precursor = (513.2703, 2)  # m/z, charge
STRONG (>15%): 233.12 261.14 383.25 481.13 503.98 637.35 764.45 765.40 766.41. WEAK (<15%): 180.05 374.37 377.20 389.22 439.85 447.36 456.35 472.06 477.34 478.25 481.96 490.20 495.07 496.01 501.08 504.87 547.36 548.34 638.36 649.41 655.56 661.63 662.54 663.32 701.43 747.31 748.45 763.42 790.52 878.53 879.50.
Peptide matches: {"FLQM[Oxidation]LTEK": "99%"}
Formula: C46H76N10O14S
Mass error: -0.3 ppm
Share of listed intensity explained: 66%
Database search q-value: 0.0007
Neutral mass: 1024.526 Da
Order not shown by the fragments: M4-L5, T6-E7
Labelled peaks:
233.12 a2
261.14 b2
377.20 y3
383.25 y6++
389.22 b3
439.85 y7++
503.98 precursor-H2O++
637.35 y5
638.36 y5 isotope
649.41 b5
747.31 y6-H2O
748.45 y6-NH3
765.40 y6
766.41 y6 isotope
878.53 y7
879.50 b7

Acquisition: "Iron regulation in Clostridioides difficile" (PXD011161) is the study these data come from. Biological source: Clostridioides difficile 050-P50-2011. Cells lysed by sonication in urea/thiourea/CHAPS buffer, acetone precipitation, SDS-PAGE with lanes cut into 10 slices, in-gel trypsin digestion; nanoLC (self-packed C18, 80 min acetic acid/acetonitrile gradient) on an Orbitrap Elite. Digestion: trypsin. Peptides were fragmented with CID and the spectra were recorded on LTQ Orbitrap Elite. Low-resolution MS/MS; allow 0.5 m/z on fragment masses.